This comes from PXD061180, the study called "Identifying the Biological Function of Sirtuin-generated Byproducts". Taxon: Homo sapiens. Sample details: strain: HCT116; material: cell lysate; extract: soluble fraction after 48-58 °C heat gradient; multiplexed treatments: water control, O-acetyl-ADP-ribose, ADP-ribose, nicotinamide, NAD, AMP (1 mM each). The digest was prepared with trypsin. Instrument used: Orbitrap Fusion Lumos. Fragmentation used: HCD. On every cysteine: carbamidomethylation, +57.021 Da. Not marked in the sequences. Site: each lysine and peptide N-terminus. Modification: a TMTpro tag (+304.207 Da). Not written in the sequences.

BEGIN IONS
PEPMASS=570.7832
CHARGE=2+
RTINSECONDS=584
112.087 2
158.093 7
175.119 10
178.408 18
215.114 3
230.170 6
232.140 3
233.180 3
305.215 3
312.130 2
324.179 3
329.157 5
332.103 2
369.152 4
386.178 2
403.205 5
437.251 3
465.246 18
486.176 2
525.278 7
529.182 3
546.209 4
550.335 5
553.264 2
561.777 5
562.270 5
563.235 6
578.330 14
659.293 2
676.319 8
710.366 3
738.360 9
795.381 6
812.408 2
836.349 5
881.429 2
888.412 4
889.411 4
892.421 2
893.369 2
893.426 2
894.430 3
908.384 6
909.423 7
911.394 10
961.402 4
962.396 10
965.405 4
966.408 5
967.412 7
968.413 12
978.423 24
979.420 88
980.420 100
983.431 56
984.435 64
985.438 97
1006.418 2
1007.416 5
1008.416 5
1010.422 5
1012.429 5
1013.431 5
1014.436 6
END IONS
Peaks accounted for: 112.087 [immonium R-NH3], 158.093 [y1-NH3], 175.119 [y1], 215.114 [y2-NH3], 232.140 [y2], 305.215 [cleaved tag], 329.157 [y3-NH3], 386.178 [y4-NH3], 403.205 [y4], 437.251 [a1], 465.246 [b1], 546.209 [y5-NH3], 550.335 [a2], 561.777 [parent-H2O 2+], 562.270 [parent-NH3 2+], 563.235 [y5], 578.330 [b2], 659.293 [y6-NH3], 676.319 [y6], 710.366 [a3], 738.360 [b3], 795.381 [b4], 881.429 [a5], 909.423 [b5]
Candidates:
* CICGNGR: almost certain
Mods: only the fixed ones
Elemental formula: C38[13C]7H78N14[15N]2O14S2
Theoretical neutral mass: 1139.5500 Da
Backbone bonds with an ion: 6 of 6
Source protein: Alpha-2-macroglobulin (A2M, Q7SIH1)
Location: 848-854
Peptide ends: one end was not made by the enzyme
Order not shown by the fragments: none